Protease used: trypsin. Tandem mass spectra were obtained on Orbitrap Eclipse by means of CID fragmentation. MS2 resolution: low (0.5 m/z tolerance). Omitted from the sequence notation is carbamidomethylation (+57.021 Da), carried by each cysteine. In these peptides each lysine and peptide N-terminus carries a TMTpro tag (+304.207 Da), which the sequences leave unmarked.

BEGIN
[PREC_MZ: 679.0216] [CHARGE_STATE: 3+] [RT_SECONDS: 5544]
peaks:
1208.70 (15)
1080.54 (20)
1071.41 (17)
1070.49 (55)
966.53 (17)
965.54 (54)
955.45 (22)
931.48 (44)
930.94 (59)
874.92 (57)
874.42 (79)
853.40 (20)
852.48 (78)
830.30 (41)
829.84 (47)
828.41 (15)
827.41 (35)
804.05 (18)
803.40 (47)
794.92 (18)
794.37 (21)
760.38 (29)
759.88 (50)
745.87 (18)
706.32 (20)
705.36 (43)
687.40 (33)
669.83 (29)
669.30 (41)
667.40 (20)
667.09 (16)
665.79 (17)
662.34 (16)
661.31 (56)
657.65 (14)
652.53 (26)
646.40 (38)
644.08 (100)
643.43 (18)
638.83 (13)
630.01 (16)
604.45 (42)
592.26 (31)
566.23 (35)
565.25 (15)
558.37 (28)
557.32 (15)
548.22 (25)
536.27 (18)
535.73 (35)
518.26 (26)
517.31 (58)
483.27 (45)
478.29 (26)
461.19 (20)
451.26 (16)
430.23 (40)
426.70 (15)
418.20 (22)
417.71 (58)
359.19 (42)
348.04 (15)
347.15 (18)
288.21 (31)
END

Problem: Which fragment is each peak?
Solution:
  288.21 y2
  359.19 y3
  430.23 y4
  517.31 y5
  827.41 y7
  955.45 y8
  478.29 y8(2+)
  1070.49 y9
  535.73 y9(2+)
  592.26 y10(2+)
  665.79 y11(2+)
  604.45 b3
  705.36 b4
  852.48 b5
  965.54 b6
  1080.54 b7
  1208.70 b8
  759.88 b10(2+)
  803.40 b11(2+)
  874.42 b13(2+)
  930.94 b14(2+)
  687.40 b4-18
  669.30 b9-18(2+)
  794.37 b11-18(2+)
  518.26 y5 13C
  706.32 b4 13C
  828.41 y7 13C
  853.40 b5 13C
  966.53 b6 13C
  1071.41 y9 13C

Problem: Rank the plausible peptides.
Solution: DALTFLDQM(ox)YSAALR
Conf.: high, 99%

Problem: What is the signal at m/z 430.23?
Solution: m/z 430.23 corresponds to y4, i.e. the last 4 residues (AALR), charge 1+.